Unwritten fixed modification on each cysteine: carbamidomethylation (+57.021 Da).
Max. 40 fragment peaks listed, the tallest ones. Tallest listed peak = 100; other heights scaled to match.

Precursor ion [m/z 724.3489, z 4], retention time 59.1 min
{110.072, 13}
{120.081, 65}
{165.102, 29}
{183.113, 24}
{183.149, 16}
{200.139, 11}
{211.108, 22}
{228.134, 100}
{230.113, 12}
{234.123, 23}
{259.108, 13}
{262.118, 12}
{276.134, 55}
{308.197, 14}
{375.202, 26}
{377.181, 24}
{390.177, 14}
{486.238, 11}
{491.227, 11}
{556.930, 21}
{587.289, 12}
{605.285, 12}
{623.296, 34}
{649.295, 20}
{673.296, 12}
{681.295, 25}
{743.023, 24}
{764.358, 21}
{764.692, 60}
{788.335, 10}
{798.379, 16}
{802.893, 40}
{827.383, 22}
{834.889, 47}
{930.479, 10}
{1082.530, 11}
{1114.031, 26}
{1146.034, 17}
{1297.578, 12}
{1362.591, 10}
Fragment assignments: immonium H = 110.072, immonium F = 120.081, a2 = 200.139, b2-17 = 211.108, b2 = 228.134, QT internal = 230.113, NF-28 internal = 234.123, NF internal = 262.118, FQ internal = 276.134, PPI internal = 308.197, b3 = 375.202, FQT internal = 377.181, NFQ internal = 390.177, b4-17 = 486.238, NFQT internal = 491.227, y14(3+) = 556.930, b11-17(2+) = 605.285, PGMLSH internal = 623.296, y11-64(2+) = 649.295, y11(2+) = 681.295, y20(3+) = 764.358, y6 = 788.335, y14-64(2+) = 802.893, y14(2+) = 834.889, y20-64(2+) = 1114.031, y20(2+) = 1146.034, y11-64 = 1297.578
Possible peptides: {"INFQTPGMLSHPPIPITDM[+15.9949]AEHM[+15.9949]ER": "90%"}
Modified residues: oxidation on M19 and oxidation on M23; Calculated monoisotopic mass: 2893.3561 Da; Intensity explained: 73%; Bonds covered: 6 of 24; Residues whose order the peaks leave open: I1-N2, Q4-T5, P6-H11, P12-I14, P15-M19, A20-R25

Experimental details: Organisms in this study: Mus musculus and Rattus norvegicus. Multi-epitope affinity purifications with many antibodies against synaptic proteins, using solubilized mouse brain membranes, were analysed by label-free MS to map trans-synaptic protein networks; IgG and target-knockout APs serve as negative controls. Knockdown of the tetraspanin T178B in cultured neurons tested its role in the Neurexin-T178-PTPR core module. Digestion was done with trypsin.